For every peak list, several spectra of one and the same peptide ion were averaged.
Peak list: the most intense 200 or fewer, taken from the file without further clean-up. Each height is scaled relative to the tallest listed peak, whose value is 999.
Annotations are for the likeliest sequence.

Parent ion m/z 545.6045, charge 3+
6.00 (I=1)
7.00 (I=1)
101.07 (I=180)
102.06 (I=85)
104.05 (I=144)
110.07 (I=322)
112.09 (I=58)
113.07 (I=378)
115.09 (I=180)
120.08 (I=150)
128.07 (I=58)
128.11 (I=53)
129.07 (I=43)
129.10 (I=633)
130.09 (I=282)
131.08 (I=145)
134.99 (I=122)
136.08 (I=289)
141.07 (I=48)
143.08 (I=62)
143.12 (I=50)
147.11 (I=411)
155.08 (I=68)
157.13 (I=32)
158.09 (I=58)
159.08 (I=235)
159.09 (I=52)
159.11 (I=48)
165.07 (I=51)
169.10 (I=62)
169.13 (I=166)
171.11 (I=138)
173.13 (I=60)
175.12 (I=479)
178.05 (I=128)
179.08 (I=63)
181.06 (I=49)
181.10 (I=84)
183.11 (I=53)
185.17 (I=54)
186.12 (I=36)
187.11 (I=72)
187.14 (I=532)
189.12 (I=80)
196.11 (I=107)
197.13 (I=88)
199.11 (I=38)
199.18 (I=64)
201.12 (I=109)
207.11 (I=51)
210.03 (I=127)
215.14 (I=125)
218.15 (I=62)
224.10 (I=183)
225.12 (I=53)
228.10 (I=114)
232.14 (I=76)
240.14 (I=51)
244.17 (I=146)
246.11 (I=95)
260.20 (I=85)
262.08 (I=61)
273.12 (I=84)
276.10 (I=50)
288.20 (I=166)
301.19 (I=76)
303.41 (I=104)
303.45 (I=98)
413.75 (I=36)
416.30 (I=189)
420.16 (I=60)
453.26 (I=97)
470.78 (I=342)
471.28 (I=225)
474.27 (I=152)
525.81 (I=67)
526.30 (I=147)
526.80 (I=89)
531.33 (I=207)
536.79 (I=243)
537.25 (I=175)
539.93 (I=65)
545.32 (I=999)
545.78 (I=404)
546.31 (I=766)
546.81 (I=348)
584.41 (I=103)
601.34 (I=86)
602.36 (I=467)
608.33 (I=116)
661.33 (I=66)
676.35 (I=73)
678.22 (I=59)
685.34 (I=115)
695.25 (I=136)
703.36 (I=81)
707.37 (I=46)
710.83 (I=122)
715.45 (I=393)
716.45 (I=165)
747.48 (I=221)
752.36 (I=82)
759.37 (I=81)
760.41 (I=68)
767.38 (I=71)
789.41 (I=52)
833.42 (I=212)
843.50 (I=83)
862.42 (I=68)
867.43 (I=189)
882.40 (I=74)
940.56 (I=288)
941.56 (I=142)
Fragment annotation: 175.12 -> y1, 288.20 -> y2, 416.30 -> y3, 531.33 -> y4, 602.36 -> y5, 715.45 -> y6, 843.50 -> y7, 940.56 -> y8, 470.78 -> y8++, 608.33 -> y10++, 767.38 -> y13++, 159.08 -> b2, 273.12 -> b3, 420.16 -> b4, 695.25 -> b6, 158.09 -> y1-NH3, 413.75 -> y7-NH3++, 525.81 -> y9-H2O++, 526.30 -> y9-NH3++, 141.07 -> b2-H2O, 678.22 -> b6-NH3, 131.08 -> a2, 539.93 -> precursor-NH3+++, 101.07 -> imm(Q), 104.05 -> imm(M), 112.09 -> imm(R-NH3), 471.28 -> y8++ M+1, 526.80 -> y9-NH3++ M+1, 716.45 -> y6 M+1, 941.56 -> y8 M+1
Assignment: TGNM[Oxidation]M[Oxidation]QPQLADKIR (prob. 99%)
Modified residues: oxidation on M4 and oxidation on M5 | Chemical formula: C66H115N21O23S2 | Calculated monoisotopic mass: 1633.7916 Da | Explained intensity: 29% | Cleavages seen: 12 of 13 | Protein's organism: Escherichia coli | Residues the ladder does not order: M5-Q6

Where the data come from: The sample under study is from Escherichia coli. Peptides were fragmented with HCD.